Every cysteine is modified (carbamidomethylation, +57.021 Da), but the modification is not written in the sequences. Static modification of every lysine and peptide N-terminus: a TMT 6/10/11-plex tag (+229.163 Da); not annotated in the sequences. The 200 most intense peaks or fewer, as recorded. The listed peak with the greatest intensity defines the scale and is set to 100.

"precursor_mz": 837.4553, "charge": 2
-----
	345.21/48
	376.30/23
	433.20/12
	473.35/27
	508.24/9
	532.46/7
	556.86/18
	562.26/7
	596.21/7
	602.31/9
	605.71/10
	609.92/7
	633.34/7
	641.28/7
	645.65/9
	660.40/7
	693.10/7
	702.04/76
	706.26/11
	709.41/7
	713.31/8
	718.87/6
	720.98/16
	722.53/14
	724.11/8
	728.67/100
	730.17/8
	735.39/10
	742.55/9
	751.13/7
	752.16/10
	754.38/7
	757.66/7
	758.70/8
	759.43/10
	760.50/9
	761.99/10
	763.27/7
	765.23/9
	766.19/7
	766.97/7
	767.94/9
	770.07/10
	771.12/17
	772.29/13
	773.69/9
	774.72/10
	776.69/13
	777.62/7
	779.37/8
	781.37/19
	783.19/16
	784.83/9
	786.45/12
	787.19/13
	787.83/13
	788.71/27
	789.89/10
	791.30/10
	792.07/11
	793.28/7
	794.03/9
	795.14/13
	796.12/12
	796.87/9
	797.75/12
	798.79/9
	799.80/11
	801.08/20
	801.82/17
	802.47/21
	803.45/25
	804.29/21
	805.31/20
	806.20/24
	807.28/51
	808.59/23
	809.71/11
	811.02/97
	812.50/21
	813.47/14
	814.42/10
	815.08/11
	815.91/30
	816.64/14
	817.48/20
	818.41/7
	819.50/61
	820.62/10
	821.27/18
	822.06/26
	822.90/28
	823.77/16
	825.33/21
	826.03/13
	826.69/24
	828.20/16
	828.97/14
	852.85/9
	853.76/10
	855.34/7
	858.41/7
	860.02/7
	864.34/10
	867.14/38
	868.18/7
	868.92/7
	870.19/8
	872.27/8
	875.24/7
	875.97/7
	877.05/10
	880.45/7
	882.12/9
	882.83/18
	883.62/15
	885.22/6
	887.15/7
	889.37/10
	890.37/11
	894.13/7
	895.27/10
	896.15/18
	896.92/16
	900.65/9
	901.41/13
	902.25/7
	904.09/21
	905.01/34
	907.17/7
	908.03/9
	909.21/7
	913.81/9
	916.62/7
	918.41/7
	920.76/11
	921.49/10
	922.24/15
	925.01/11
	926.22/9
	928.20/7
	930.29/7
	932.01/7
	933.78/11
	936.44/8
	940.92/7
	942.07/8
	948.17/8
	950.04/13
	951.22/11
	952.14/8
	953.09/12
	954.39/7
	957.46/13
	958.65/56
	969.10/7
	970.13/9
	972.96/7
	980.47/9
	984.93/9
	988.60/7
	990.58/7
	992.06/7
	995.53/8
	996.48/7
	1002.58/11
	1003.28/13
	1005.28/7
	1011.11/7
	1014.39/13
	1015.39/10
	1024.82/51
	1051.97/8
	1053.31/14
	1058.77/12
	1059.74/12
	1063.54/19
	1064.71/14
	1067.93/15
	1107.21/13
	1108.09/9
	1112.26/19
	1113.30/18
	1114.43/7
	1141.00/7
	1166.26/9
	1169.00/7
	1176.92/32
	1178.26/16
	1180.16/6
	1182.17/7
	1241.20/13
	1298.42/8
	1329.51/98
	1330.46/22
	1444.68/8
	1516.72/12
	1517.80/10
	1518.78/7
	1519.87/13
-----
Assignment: N(+0.98)YIMDFQVGK
Match confidence: confident
PTMs: deamidation on N1
Matched intensity: 14%
Taxon: Homo sapiens
Order not fixed by the main ion series: Q7-V8
Fragment matches: 376.30 y1, 433.20 y2, 660.40 y4, 807.28 y5, 922.24 y6, 1053.31 y7, 1329.51 y9, 345.21 b1, 508.24 b2, 752.16 b4, 867.14 b5, 1014.39 b6, 1298.42 b9, 828.20 p-H2O^2+, 868.18 b5 13C, 1015.39 b6 13C, 1330.46 y9 13C

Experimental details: The material is from Homo sapiens. Recorded for this sample: run type: fraction series; material: hiPSC-derived pancreatic endocrine cells and adult pancreatic islets (mixed in TMT pool); extract: basic pH reversed-phase peptide fraction. The protease used was trypsin. The measurements used Orbitrap Fusion as the mass spectrometer and CID for fragmentation. Low-resolution MS/MS; allow 0.5 m/z on fragment masses.